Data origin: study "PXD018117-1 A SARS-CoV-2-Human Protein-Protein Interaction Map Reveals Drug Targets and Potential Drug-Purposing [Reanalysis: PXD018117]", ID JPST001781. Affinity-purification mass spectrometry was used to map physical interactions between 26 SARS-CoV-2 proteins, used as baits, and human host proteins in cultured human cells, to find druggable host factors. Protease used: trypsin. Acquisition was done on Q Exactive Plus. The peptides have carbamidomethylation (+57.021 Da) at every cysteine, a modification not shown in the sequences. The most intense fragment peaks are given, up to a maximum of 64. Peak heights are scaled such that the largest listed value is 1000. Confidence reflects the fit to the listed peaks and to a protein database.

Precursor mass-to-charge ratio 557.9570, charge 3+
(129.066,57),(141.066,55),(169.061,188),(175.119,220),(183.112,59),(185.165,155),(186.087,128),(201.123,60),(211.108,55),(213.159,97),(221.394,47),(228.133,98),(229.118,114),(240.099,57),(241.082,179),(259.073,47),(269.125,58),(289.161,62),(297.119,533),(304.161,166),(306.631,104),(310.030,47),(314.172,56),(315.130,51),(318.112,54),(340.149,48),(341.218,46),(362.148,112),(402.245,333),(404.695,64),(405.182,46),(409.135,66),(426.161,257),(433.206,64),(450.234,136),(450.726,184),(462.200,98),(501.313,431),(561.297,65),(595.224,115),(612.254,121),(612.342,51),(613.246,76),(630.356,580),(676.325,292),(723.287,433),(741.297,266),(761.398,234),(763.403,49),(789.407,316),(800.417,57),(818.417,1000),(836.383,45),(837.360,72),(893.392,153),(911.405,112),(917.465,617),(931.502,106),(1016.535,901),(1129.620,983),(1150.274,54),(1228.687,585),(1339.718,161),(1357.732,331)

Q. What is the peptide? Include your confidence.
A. EGQEVIVQIDKEER [99%]

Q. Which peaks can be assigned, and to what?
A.
175.119,y1
304.161,y2
433.206,y3
561.297,y4
676.325,y5
789.407,y6
917.465,y7
1016.535,y8
1129.620,y9
1228.687,y10
1357.732,y11
315.130,b3
450.234,y7-H2O(2+)
450.726,y7-NH3(2+)
1339.718,y11-H2O
763.403,y13-NH3(2+)
169.061,b2-H2O
297.119,b3-H2O
426.161,b4-H2O
185.165,internal-VI-CO
186.087,internal-GQ
201.123,internal-EV-CO
211.108,internal-EV-H2O
213.159,internal-VI
228.133,internal-VQ
229.118,internal-EV
341.218,internal-IVQ

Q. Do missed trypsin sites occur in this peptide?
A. 1: after K11.

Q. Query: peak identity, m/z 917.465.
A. That's y7 at m/z 917.465, in other words the last 7 residues (QIDKEER), charge 1+.

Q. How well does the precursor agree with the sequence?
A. +1.0 ppm, based on a calculated m/z of 557.9565.

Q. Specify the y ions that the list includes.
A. y1, y2, y3, y4, y5, y6, y7, y8, y9, y10 and y11.